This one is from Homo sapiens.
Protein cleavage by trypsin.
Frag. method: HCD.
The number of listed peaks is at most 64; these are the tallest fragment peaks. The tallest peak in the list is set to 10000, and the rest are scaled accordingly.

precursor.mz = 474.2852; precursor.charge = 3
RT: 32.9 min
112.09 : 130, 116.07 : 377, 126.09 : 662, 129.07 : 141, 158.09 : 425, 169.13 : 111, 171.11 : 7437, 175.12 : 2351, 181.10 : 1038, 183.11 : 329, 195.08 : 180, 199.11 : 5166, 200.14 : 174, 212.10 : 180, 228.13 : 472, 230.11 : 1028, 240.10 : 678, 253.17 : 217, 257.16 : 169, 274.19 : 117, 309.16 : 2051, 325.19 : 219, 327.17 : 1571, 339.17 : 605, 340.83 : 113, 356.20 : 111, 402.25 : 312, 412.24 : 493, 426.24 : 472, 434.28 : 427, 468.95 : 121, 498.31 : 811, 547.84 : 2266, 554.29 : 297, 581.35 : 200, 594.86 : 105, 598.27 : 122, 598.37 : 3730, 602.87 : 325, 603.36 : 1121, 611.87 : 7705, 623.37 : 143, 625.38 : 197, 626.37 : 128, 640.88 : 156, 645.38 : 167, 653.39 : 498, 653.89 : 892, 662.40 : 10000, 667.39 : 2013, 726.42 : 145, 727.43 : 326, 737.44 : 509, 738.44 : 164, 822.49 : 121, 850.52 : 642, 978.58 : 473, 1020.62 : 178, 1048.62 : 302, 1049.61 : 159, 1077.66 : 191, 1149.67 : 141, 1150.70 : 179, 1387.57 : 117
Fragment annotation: 175.12 y1; 274.19 y2; 402.25 y3; 598.37 y5; 434.28 y7++; 498.31 y8++; 547.84 y9++; 611.87 y10++; 662.40 y11++; 199.11 b2; 327.17 b3; 426.24 b4; 554.29 b5; 412.24 b7++; 158.09 y1-NH3; 257.16 y2-NH3; 581.35 y5-NH3; 737.44 y6-NH3; 850.52 y7-NH3; 978.58 y8-NH3; 1077.66 y9-NH3; 603.36 y10-NH3++; 653.39 y11-H2O++; 181.10 b2-H2O; 309.16 b3-H2O; 171.11 a2; 200.14 internal QV-CO; 212.10 internal TQ-H2O; 228.13 internal QV; 230.11 internal TQ; 325.19 internal PVQ; 356.20 internal QVQ; 112.09 Imm-R-NH3
Best candidate: PTQVQLRPVQVR
Posterior probability: 99%
Calculated mass: 1419.8310 Da | Intensity explained: 85% | Taxon: Homo sapiens | Stretches of unproven order: L6-R7, P8-V9